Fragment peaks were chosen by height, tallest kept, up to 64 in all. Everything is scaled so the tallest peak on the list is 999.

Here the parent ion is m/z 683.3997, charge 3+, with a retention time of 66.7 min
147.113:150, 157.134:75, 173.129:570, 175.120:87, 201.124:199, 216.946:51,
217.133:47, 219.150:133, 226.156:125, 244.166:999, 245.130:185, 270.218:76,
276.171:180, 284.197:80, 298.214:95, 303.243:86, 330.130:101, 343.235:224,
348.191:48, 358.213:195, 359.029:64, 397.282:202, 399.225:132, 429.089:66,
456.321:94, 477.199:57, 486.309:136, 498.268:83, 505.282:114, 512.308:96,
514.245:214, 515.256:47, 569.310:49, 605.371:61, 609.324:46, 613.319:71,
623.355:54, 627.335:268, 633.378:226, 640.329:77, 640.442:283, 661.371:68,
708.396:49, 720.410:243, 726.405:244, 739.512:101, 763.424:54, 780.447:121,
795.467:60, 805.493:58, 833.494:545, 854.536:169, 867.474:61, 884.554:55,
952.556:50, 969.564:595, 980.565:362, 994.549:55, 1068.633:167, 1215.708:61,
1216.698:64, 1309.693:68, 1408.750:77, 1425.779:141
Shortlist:
#1 SIFKPFIFVDDVK(prop)LVPK (very likely)
Mods: propionylation on K13 | Mass error: +0.7 ppm | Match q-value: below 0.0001 | Protein's organism: Homo sapiens | Measured neutral mass: 2047.177 Da | Order taken from the database: S1-I2, K4-F6
Labelled peaks:
147.113  y1
244.166  y2
343.235  y3
456.321  y4
640.442  y5
739.512  y6
854.536  y7
969.564  y8
1068.633  y9
1215.708  y10
201.124  b2
348.191  b3
720.410  b6
833.494  b7
980.565  b8
1309.693  b11
1408.750  b12
226.156  y2-H2O
173.129  a2
217.133  int(PF-CO)
245.130  int(PF)
270.218  int(K(prop)L-CO)
276.171  int(FK)
284.197  int(VK(prop))
298.214  int(K(prop)L)
330.130  int(VDD)
358.213  int(PFI)
397.282  int(VK(prop)L)
399.225  int(DVK(prop))
477.199  int(FVDD)
486.309  int(IFKP)
505.282  int(PFIF)
512.308  int(DVK(prop)L)

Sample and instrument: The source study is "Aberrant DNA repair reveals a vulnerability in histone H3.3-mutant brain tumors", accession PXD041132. The sample was sourced from Homo sapiens. Sample conditions: strain: U2OS; material: cells (histone gel bands from total extract). Protein cleavage by trypsin. Instrument: Q Exactive HF; fragmentation: HCD.